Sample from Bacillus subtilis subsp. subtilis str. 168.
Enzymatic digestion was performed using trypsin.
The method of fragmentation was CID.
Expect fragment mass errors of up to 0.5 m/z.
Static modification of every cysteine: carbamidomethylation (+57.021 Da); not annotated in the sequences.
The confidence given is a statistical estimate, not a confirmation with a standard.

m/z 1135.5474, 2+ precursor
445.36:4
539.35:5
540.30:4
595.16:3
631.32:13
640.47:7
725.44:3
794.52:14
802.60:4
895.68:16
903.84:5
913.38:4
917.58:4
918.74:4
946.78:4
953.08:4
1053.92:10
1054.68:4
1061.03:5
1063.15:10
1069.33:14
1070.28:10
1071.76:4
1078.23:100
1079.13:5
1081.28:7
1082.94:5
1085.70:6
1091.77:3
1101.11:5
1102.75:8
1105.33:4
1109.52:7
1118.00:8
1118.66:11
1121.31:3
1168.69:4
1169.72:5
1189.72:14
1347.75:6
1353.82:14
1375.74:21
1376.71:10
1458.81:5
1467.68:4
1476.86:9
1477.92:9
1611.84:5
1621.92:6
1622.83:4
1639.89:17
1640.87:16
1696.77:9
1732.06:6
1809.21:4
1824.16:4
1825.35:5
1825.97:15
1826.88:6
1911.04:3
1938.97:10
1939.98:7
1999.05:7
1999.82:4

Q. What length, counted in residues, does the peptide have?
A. A total of 20 residues.

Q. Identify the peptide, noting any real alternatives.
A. DRPAVTYNGQSWTYGELNAK
Chance of being right: 99%

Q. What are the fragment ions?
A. y4 at 445.36, b5 at 539.35, y6 at 631.32, b6 at 640.47, y7 at 794.52, y8 at 895.68, b8 at 917.58, a9 at 946.78, y19-H2O^2 at 1069.33, y19^2 at 1078.23, b10-NH3 at 1085.70, b10 at 1102.75, y10 at 1168.69, b11 at 1189.72, a12 at 1347.75, y12 at 1353.82, b12 at 1375.74, b12+i at 1376.71, b13-H2O at 1458.81, y13 at 1467.68, b13 at 1476.86, b13+i at 1477.92, a14 at 1611.84, b14-H2O at 1621.92, b14 at 1639.89, b14+i at 1640.87, b15 at 1696.77, y15 at 1732.06, b16 at 1825.97, b16+i at 1826.88, a17 at 1911.04, b17 at 1938.97, b17+i at 1939.98, y18 at 1999.05